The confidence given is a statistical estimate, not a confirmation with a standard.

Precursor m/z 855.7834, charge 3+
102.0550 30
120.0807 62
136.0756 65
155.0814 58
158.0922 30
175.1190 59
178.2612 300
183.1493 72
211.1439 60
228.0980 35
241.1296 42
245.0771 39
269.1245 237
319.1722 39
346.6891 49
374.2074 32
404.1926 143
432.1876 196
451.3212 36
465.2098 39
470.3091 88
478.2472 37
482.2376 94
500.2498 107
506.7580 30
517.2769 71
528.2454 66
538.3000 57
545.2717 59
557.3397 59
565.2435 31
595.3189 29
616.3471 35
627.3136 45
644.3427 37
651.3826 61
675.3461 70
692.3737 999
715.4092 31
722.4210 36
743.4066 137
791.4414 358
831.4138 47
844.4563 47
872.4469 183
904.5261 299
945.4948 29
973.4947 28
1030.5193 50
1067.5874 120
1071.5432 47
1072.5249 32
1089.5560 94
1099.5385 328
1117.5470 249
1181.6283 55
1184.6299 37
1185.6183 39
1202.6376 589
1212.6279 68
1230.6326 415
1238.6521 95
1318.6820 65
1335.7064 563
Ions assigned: 175.1190 [y1 +R], 319.1722 [y3 +SG], 482.2376 [y4 +Y], 595.3189 [y5 +I], 692.3737 [y6 +P], 346.6891 [y6++], 791.4414 [y7 +V], 904.5261 [y8 +L], 1067.5874 [y9 +Y], 1181.6283 [y10 +N], 1238.6521 [y11 +G], 1335.7064 [y12 +P], 470.3091 [b4], 557.3397 [b5 +S], 743.4066 [b7 +GE], 872.4469 [b8 +E], 973.4947 [b9 +T], 1030.5193 [b10 +G], 1117.5470 [b11 +S], 1230.6326 [b12 +L], 831.4138 [b16++], 158.0922 [y1-NH3], 465.2098 [y4-NH3], 675.3461 [y6-NH3], 1318.6820 [y12-NH3], 478.2472 [b9-H2O++], 506.7580 [b10-H2O++], 1099.5385 [b11-H2O], 1212.6279 [b12-H2O], 715.4092 [a7], 844.4563 [a8], 945.4948 [a9], 1089.5560 [a11], 1202.6376 [a12], 155.0814 [int(PG)], 183.1493 [int(LP-CO)], 211.1439 [int(LP)], 269.1245 [int(PGN)], 374.2074 [int(PIY)], 432.1876 [int(PGNY)], 545.2717 [int(PGNYL)], 644.3427 [int(PGNYLV)], 102.0550 [imm. E], 136.0756 [imm. Y]
Peptide matches:
- RSLLSGEETGSLPGNYLVPIYSGR - 99%
Modifications: none; Theoretical neutral mass: 2564.3235 Da; Precursor mass error: +1.9 ppm; Backbone bonds with an ion: 18 of 23; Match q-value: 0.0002; Source protein: Myomesin-1 (Myom1, Q62234); Residues: 132-155; Taxon: Mus musculus; Observed mass: 2564.328 Da

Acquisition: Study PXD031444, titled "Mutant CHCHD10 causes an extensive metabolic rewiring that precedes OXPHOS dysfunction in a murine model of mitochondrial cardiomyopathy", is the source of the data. The sample is from Mus musculus. Recorded for this sample: material: heart. The protease used was trypsin. For these measurements the instrument was Orbitrap Fusion Lumos and fragmentation was done by HCD.